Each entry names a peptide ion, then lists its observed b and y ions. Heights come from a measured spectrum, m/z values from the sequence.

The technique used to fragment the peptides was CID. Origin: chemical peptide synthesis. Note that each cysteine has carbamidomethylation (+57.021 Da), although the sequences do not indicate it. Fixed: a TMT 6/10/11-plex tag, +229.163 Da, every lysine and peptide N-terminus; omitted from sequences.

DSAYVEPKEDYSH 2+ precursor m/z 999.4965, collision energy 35
345.197 = 70 = b1+
406.172 = 20 = y3+
432.229 = 50 = b2+
503.266 = 110 = b3+
504.253 = 20 = y6++
521.199 = 20 = y4+
650.242 = 10 = y5+
666.330 = 260 = b4+
666.835 = 70 = y9++
674.879 = 40 = b8++
739.401 = 80 = b9++
748.367 = 30 = y10++
765.398 = 220 = b5+
796.914 = 999 = b10++
827.402 = 40 = y12++
878.446 = 150 = b11++
894.441 = 529 = b6+
921.962 = 440 = b12++
1104.552 = 539 = y7+
1233.595 = 130 = y8+
1332.663 = 100 = y9+
1348.751 = 20 = b8+
1477.794 = 30 = b9+
1495.727 = 60 = y10+
1566.764 = 20 = y11+
1592.821 = 50 = b10+
1653.796 = 90 = y12+
1842.916 = 50 = b12+

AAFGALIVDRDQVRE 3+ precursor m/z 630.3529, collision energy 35
301.207 = 103 = b1+
304.162 = 34 = y2+
372.244 = 103 = b2+
401.712 = 482 = y6++
519.313 = 69 = b3+
531.289 = 723 = y4+
576.334 = 207 = b4+
646.315 = 172 = y5+
647.371 = 655 = b5+
679.885 = 999 = b11++
685.873 = 34 = y12++
743.914 = 241 = b12++
759.407 = 103 = y13++
760.456 = 861 = b6+
793.449 = 207 = b13++
794.926 = 172 = y14++
802.417 = 517 = y6+
873.540 = 241 = b7+
972.608 = 69 = b8+
1087.635 = 413 = b9+

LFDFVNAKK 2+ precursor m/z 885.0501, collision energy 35
343.254 = 110 = b1+
376.276 = 180 = y1+
459.810 = 50 = y4++
490.323 = 140 = b2+
509.345 = 20 = y5++
582.879 = 609 = y6++
605.350 = 999 = b3+
640.392 = 40 = y7++
697.416 = 130 = b8++
713.927 = 160 = y8++
733.534 = 170 = y2+
752.418 = 200 = b4+
804.571 = 180 = y3+
851.486 = 220 = b5+
918.614 = 330 = y4+
965.529 = 130 = b6+
1017.682 = 170 = y5+
1036.567 = 80 = b7+
1164.750 = 999 = y6+
1279.777 = 190 = y7+
1393.824 = 140 = b8+
1426.846 = 240 = y8+

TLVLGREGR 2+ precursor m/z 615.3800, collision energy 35
175.119 = 57 = y1+
232.140 = 742 = y2+
287.656 = 57 = y5++
331.218 = 200 = b1+
344.198 = 29 = y6++
361.183 = 114 = y3+
393.733 = 57 = y7++
435.292 = 143 = b6++
444.302 = 257 = b2+
450.275 = 57 = y8++
499.813 = 114 = b7++
517.284 = 86 = y4+
528.324 = 771 = b8++
543.370 = 428 = b3+
574.306 = 228 = y5+
656.454 = 257 = b4+
687.390 = 257 = y6+
713.476 = 114 = b5+
786.458 = 171 = y7+
869.577 = 171 = b6+
899.542 = 143 = y8+
998.620 = 999 = b7+
1055.641 = 285 = b8+

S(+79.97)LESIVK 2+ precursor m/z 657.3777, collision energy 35
338.234 = 20 = y4++
376.276 = 919 = y1+
397.169 = 200 = b1+
402.755 = 60 = y5++
459.297 = 50 = y6++
475.344 = 500 = y2+
510.253 = 50 = b2+
588.428 = 260 = y3+
639.295 = 999 = b3+
675.460 = 500 = y4+
726.327 = 30 = b4+
804.503 = 290 = y5+
839.411 = 70 = b5+
917.587 = 430 = y6+
938.480 = 270 = b6+

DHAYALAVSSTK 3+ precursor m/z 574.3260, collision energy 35
358.682 = 55 = b4++
375.732 = 28 = y5++
376.276 = 638 = y1+
394.200 = 194 = b5++
477.323 = 444 = y2+
486.261 = 527 = b7++
535.795 = 999 = b8++
553.293 = 139 = b3+
564.355 = 361 = y3+
579.311 = 166 = b9++
622.827 = 389 = b10++
651.387 = 333 = y4+
673.351 = 250 = b11++
750.456 = 83 = y5+
787.394 = 28 = b5+
821.493 = 28 = y6+
971.515 = 28 = b7+

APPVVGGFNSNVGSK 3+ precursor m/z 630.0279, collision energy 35
301.207 = 45 = b1+
376.276 = 182 = y1+
463.308 = 136 = y2+
467.761 = 23 = y7++
520.329 = 999 = y3+
541.296 = 23 = y8++
569.806 = 45 = y9++
594.381 = 159 = b4+
598.317 = 45 = y10++
619.398 = 159 = y4+
647.851 = 23 = y11++
693.450 = 136 = b5+
733.441 = 91 = y5+
750.471 = 68 = b6+
807.493 = 68 = b7+
820.473 = 91 = y6+
934.516 = 23 = y7+
954.561 = 68 = b8+
1068.604 = 23 = b9+

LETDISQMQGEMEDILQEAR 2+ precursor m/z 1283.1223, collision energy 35
472.297 = 130 = b2+
503.257 = 40 = y4+
573.345 = 70 = b3+
616.341 = 100 = y5+
617.293 = 30 = y10++
688.371 = 999 = b4+
729.425 = 569 = y6+
801.456 = 280 = b5+
844.452 = 190 = y7+
888.488 = 150 = b6+
973.495 = 90 = y8+
1016.546 = 290 = b7+
1104.535 = 290 = y9+
1147.587 = 260 = b8+
1233.578 = 110 = y10+
1290.599 = 220 = y11+
1332.667 = 60 = b10+
1418.658 = 120 = y12+
1461.709 = 180 = b11+
1549.698 = 270 = y13+
1592.750 = 70 = b12+
1677.757 = 80 = y14+
1721.792 = 100 = b13+
1764.789 = 350 = y15+
1836.819 = 300 = b14+
1877.873 = 390 = y16+
1949.903 = 70 = b15+
1992.900 = 60 = y17+

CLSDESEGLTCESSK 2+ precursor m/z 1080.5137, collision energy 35
376.276 = 110 = y1+
390.201 = 150 = b1+
463.308 = 90 = y2+
503.285 = 110 = b2+
550.340 = 230 = y3+
590.317 = 110 = b3+
679.382 = 70 = y4+
705.344 = 999 = b4+
785.859 = 20 = y12++
834.386 = 400 = b5+
839.413 = 230 = y5+
921.419 = 160 = b6+
940.461 = 440 = y6+
1050.461 = 470 = b7+
1053.545 = 160 = y7+
1107.483 = 170 = b8+
1110.566 = 599 = y8+
1220.567 = 280 = b9+
1239.609 = 140 = y9+
1321.614 = 110 = b10+
1326.641 = 410 = y10+
1455.683 = 629 = y11+
1481.645 = 40 = b11+
1570.710 = 100 = y12+
1610.688 = 180 = b12+
1657.742 = 170 = y13+
1697.720 = 30 = b13+
1770.827 = 90 = y14+
1784.752 = 30 = b14+

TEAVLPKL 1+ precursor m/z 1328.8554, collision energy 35
460.260 = 120 = b2+
489.360 = 20 = y2+
531.298 = 210 = b3+
586.413 = 999 = y3+
630.366 = 450 = b4+
699.497 = 320 = y4+
743.450 = 749 = b5+
798.565 = 70 = y5+
840.503 = 20 = b6+
869.602 = 120 = y6+
998.645 = 70 = y7+
1197.761 = 430 = b7+

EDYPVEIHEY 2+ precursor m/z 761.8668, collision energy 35
359.213 = 20 = b1+
448.183 = 200 = y3+
474.240 = 220 = b2+
561.267 = 120 = y4+
606.809 = 589 = b8++
637.303 = 130 = b3+
671.330 = 999 = b9++
690.309 = 40 = y5+
734.356 = 20 = b4+
833.424 = 130 = b5+
886.430 = 40 = y7+
962.467 = 549 = b6+
1049.494 = 110 = y8+
1075.551 = 789 = b7+
1212.610 = 30 = b8+

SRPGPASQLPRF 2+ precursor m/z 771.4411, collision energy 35
317.202 = 28 = b1+
419.240 = 55 = y3+
473.303 = 166 = b2+
505.783 = 139 = b8++
532.324 = 55 = y4+
562.325 = 139 = b9++
610.851 = 55 = b10++
613.344 = 28 = y11++
660.383 = 28 = y5+
688.902 = 999 = b11++
724.430 = 55 = b5+
747.415 = 111 = y6+
915.505 = 28 = y8+
1010.558 = 83 = b8+
1069.579 = 638 = y10+
1123.642 = 222 = b9+

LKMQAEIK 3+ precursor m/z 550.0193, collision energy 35
343.254 = 97 = b1+
350.760 = 226 = b2++
376.276 = 387 = y1+
416.280 = 322 = b3++
480.309 = 999 = b4++
489.360 = 451 = y2+
515.828 = 451 = b5++
580.349 = 838 = b6++
618.402 = 258 = y3+
636.891 = 226 = b7++
653.402 = 451 = y7++
689.440 = 387 = y4+
700.512 = 32 = b2+
817.498 = 97 = y5+
831.553 = 32 = b3+
948.539 = 97 = y6+
1159.691 = 32 = b6+

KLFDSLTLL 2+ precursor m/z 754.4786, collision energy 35
481.807 = 855 = b4++
525.323 = 166 = b5++
581.865 = 522 = b6++
587.428 = 44 = b1+
632.389 = 999 = b7++
688.931 = 710 = b8++
700.512 = 22 = b2+
808.445 = 11 = y7+
847.581 = 33 = b3+
962.608 = 78 = b4+
1049.640 = 33 = b5+
1162.724 = 78 = b6+
1263.771 = 33 = b7+